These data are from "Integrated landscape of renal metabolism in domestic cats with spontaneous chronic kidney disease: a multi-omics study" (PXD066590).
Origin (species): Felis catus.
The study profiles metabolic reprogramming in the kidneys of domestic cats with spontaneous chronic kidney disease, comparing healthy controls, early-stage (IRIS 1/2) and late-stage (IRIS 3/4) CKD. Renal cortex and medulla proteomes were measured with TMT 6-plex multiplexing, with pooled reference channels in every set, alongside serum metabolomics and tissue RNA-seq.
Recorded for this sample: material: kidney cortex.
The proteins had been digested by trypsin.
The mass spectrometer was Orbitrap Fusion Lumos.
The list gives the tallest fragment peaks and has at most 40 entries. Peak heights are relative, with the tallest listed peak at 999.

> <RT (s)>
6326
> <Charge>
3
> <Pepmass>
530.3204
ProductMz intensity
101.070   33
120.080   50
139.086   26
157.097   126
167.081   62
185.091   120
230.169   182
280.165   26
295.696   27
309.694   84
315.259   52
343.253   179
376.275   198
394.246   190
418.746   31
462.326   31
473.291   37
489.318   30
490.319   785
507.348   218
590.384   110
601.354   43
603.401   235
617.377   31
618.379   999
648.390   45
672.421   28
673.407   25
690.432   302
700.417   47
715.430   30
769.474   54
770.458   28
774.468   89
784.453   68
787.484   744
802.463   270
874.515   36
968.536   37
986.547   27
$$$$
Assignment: (tmt)-LFQPSPSLNK(tmt) (prob. 99%)
Mass error: +0.2 ppm
Explained intensity: 90%
Backbone bonds with an ion: 8 of 9
Observed mass: 1587.939 Da
Specificity: one end was not made by the enzyme
Order taken from the database: L8-N9
Fragment ions: 376.275 y1; 603.401 y3; 690.432 y4; 787.484 y5; 394.246 y5(2+); 874.515 y6; 343.253 b1; 490.319 b2; 618.379 b3; 715.430 b4; 802.463 b5; 986.547 b7; 473.291 y2-17; 672.421 y4-18; 673.407 y4-17; 769.474 y5-18; 770.458 y5-17; 601.354 b3-17; 784.453 b5-18; 968.536 b7-18; 315.259 a1; 462.326 a2; 590.384 a3; 774.468 a5; 157.097 PS-28 internal; 167.081 PS-18 internal; 185.091 PS internal; 101.070 immonium Q; 120.080 immonium F; 230.169 whole tag